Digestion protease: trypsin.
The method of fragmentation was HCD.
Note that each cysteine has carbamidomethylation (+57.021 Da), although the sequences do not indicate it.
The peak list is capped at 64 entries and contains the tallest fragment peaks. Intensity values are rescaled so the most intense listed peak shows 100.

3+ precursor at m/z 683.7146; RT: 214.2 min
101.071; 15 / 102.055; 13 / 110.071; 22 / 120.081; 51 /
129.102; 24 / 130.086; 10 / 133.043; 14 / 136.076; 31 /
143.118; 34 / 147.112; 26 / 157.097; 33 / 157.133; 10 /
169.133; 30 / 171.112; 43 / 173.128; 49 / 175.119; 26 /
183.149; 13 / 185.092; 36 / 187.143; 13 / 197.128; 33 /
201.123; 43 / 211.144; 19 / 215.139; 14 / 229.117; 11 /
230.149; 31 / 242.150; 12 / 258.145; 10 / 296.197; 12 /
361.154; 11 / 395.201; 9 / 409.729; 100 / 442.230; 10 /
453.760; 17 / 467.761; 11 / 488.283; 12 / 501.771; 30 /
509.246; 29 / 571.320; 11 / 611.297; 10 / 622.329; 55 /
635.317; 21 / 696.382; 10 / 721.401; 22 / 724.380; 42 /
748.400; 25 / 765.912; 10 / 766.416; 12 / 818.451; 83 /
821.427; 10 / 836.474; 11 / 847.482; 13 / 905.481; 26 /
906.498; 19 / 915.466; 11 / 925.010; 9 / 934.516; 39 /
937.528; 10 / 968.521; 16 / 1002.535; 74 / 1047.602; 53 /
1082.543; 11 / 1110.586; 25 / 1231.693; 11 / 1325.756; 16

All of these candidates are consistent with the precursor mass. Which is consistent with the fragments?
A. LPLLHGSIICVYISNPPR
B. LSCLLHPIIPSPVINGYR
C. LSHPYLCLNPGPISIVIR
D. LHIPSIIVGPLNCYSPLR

Chosen: B (LSCLLHPIIPSPVINGYR). Matched b and y ions stand at 3 for A, 21 for B, 4 for C and 2 for D.

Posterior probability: 98%
Annotation: 409.729 is y7++, 818.451 is y7+, 1002.535 is y9+, 622.329 is y5+, 1047.602 is b9+, 173.128 is a2+, 201.123 is b2+, 724.380 is b6+, 934.516 is b8+, 185.092 is int(PS), 157.097 is int(PS-CO), 197.128 is int(PV), 136.076 is imm Y, 501.771 is y9++, 169.133 is int(PV-CO), 509.246 is y4+, 905.481 is y8+, 175.119 is y1+, 110.071 is imm H, 721.401 is y6+, 211.144 is int(PI), 968.521 is y17++, 1325.756 is y12+, 133.043 is imm C(cam), 847.482 is b16-H2O++, 183.149 is int(PI-CO), 1231.693 is b11+, 836.474 is y15-NH3++, 361.154 is b3+, 467.761 is b8++, 696.382 is a6+, 821.427 is b7+, 925.010 is y16++, 395.201 is y3+